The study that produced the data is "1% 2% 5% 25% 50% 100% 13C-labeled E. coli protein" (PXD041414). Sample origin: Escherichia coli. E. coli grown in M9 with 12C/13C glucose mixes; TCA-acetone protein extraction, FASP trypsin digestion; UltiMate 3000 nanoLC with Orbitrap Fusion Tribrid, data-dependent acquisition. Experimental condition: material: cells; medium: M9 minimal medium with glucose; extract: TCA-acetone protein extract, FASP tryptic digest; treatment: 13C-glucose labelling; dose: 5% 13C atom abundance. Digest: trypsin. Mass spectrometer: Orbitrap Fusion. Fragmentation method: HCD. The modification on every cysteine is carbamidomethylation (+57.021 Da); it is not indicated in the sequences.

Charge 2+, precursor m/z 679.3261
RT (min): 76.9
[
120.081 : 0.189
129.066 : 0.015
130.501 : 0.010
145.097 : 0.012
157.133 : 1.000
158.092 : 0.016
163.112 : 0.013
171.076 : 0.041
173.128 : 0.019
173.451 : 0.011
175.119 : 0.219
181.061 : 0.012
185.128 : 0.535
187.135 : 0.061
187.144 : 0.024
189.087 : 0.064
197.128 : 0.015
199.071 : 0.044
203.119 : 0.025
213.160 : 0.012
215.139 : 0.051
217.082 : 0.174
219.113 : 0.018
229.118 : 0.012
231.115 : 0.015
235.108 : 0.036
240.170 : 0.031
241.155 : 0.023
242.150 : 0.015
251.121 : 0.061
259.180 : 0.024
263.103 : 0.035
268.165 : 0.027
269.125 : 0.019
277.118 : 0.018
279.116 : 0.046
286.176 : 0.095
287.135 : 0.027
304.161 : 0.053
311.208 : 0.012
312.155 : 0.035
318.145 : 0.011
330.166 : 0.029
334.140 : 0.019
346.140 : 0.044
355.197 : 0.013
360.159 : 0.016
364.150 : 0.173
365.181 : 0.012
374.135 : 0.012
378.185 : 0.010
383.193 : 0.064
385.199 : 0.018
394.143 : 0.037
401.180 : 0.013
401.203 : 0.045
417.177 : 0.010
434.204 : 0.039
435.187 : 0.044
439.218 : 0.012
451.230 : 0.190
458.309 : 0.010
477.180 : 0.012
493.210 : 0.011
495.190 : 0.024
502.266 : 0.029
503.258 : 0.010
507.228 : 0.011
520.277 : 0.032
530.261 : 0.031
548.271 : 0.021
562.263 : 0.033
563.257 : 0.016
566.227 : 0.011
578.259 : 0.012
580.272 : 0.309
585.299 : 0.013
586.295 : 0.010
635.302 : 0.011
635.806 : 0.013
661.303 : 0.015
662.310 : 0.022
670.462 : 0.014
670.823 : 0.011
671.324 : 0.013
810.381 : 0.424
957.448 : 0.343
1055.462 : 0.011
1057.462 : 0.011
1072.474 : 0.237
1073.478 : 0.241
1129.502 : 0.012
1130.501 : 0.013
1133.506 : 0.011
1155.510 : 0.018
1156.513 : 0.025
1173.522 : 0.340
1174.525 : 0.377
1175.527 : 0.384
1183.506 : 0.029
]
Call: ALTDFMVEFER (confident)
Modifications: none
Chemical formula: C61H92N14O19S
Calculated monoisotopic mass: 1356.6384 Da
Mass error: -0.5 ppm
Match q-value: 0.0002
Taxon: Escherichia coli
Precursor neutral mass: 1356.638 Da
Residues the ladder does not order: A1-L2, M6-V7
Explained peaks: 175.119 -> y(1), 304.161 -> y(2), 451.230 -> y(3), 580.272 -> y(4), 810.381 -> y(6), 957.448 -> y(7), 1072.474 -> y(8), 1173.522 -> y(9), 185.128 -> b(2), 286.176 -> b(3), 401.203 -> b(4), 548.271 -> b(5), 158.092 -> y(1)-NH3, 287.135 -> y(2)-NH3, 434.204 -> y(3)-NH3, 562.263 -> y(4)-H2O, 662.310 -> y(5)-NH3, 1155.510 -> y(9)-H2O, 578.259 -> y(9)-H2O²⁺, 268.165 -> b(3)-H2O, 383.193 -> b(4)-H2O, 530.261 -> b(5)-H2O, 661.303 -> b(6)-H2O, 157.133 -> a(2), 520.277 -> a(5), 187.144 -> internal-LT-CO, 189.087 -> internal-TD-CO, 197.128 -> internal-LT-H2O, 199.071 -> internal-TD-H2O, 215.139 -> internal-LT, 217.082 -> internal-TD, 229.118 -> internal-VE, 231.115 -> internal-MV, 235.108 -> internal-DF-CO, 251.121 -> internal-FM-CO, 263.103 -> internal-DF, 277.118 -> internal-EF, 279.116 -> internal-FM, 312.155 -> internal-LTD-H2O, 330.166 -> internal-LTD, 346.140 -> internal-TDF-H2O, 360.159 -> internal-MVE, 364.150 -> internal-TDF, 378.185 -> internal-FMV, 394.143 -> internal-DFM, 493.210 -> internal-DFMV, 495.190 -> internal-TDFM, 507.228 -> internal-FMVE, 120.081 -> imm(F), 1073.478 -> y(8)+i, 1156.513 -> y(9)-H2O+i, 1174.525 -> y(9)+i, 1175.527 -> y(9)+2i